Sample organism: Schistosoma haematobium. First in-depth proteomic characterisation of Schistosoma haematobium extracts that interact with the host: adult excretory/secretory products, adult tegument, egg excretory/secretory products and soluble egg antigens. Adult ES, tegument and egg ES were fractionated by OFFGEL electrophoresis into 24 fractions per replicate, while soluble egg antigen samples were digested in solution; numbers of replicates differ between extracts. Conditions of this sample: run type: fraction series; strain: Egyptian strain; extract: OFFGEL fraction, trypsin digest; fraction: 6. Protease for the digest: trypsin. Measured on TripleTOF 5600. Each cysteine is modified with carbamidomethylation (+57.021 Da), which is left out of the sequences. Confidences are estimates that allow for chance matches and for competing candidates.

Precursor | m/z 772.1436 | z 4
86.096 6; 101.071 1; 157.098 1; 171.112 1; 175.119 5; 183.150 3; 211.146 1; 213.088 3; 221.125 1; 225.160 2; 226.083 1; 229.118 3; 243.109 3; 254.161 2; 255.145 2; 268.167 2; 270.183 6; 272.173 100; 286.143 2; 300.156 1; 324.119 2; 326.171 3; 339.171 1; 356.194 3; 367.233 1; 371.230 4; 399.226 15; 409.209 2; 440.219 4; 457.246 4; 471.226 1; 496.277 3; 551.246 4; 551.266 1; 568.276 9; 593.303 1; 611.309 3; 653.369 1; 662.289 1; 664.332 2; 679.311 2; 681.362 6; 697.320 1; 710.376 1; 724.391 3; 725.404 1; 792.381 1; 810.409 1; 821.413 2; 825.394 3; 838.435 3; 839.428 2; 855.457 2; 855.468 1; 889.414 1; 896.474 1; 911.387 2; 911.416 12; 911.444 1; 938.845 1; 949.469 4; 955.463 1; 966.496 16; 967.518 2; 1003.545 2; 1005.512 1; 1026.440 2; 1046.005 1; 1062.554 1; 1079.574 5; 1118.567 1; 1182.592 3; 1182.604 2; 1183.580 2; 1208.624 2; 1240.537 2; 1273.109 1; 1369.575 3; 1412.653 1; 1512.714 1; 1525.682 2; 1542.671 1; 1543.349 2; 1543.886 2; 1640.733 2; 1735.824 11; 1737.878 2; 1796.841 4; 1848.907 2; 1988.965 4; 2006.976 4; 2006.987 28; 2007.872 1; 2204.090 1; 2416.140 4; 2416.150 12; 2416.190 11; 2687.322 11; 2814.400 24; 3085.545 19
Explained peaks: 175.119 y1 +R, 272.173 y2 +P, 792.381 y6, 889.414 y7 +P, 1182.592 y9 +HR, 1412.653 y11 +DD, 1640.733 y13 +EV, 1796.841 y15 +GV, 955.463 y16(2+) +I, 2006.976 y17 +P, 2687.322 y23, 896.474 y23(3+), 171.112 b2 +LG, 270.183 b3 +V, 399.226 b4 +E, 496.277 b5 +P, 611.309 b6 +D, 724.391 b7 +L, 838.435 b8 +N, 966.496 b9 +Q, 1079.574 b10 +I, 2814.400 b25, 254.161 y2-H2O, 255.145 y2-NH3, 1988.965 y17-H2O, 593.303 b6-H2O, 821.413 b8-NH3, 949.469 b9-NH3, 1062.554 b10-NH3, 371.230 a4, 3085.545 precursor, 157.098 int GV, 183.150 int IP-CO, 211.146 int IP, 213.088 int PD, 229.118 int VE, 243.109 int NQ, 268.167 int PIG, 286.143 int GVE, 326.171 int VEP, 356.194 int LNQ, 367.233 int PIGV, 440.219 int PDLN, 471.226 int DLNQ, 568.276 int PDLNQ, 681.362 int PDLNQI, 86.096 Imm-L/I, 101.071 Imm-Q, 725.404 b7+i, 839.428 b8+i, 1183.580 y9+i
What it could be:
* LGVEPDLNQIPIGVEVDDHRPNQYDPR [near certain]
Chemical formula: C134H209N39O45
Theoretical neutral mass: 3084.5265 Da
Precursor error: +6.1 ppm
Bond coverage: 18 of 26
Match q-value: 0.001
Order taken from the database: L1-G2, G13-V14, E15-V16, H19-R20, N22-D25